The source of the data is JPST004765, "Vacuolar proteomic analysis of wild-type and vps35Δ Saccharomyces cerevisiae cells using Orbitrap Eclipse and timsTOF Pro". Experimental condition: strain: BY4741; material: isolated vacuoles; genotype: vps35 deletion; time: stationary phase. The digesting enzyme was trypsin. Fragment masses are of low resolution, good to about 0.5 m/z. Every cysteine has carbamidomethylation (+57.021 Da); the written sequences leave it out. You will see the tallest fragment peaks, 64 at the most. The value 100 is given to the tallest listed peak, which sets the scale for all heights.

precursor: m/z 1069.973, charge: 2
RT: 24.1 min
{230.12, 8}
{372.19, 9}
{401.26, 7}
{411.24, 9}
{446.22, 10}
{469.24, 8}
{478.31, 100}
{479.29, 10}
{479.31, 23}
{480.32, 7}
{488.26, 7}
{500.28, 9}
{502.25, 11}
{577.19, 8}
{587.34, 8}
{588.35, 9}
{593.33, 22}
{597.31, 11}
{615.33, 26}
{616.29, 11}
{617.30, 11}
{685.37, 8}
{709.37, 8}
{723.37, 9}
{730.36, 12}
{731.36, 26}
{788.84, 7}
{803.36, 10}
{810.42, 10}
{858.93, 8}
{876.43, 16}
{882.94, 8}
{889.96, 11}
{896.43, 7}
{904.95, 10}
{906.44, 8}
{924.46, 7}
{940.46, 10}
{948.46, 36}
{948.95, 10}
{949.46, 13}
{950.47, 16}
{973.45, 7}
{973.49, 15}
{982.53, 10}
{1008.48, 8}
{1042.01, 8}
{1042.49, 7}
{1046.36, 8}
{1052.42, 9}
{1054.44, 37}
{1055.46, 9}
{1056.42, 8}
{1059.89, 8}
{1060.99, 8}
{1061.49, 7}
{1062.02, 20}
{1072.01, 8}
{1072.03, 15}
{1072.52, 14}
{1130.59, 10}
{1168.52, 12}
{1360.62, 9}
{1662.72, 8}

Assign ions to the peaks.
y4 478.31 | y5 593.33 | y9 1054.44 | y17(2+) 904.95 | y18(2+) 948.46 | b6 502.25 | b7 615.33 | b8 730.36 | b13 1360.62 | y14-18(2+) 810.42 | b7-18 597.31 | a7 587.34 | y8-18 or y16(2+) 876.43 | y4+i 479.29 | b7+i 616.29 | y9+i 1055.46

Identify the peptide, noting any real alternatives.
1) GWSGGGLDELLCDADDPFSK [99%]

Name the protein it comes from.
Protein IVY1 (IVY1, Q04934), residues 294 to 313.

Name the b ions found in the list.
b6, b7, b8 and b13.

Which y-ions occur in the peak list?
y4, y5, y9, y17 and y18.

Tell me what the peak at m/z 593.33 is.
m/z: 593.33 | Ion: y5 | Description: the last 5 residues (DPFSK), charge 1+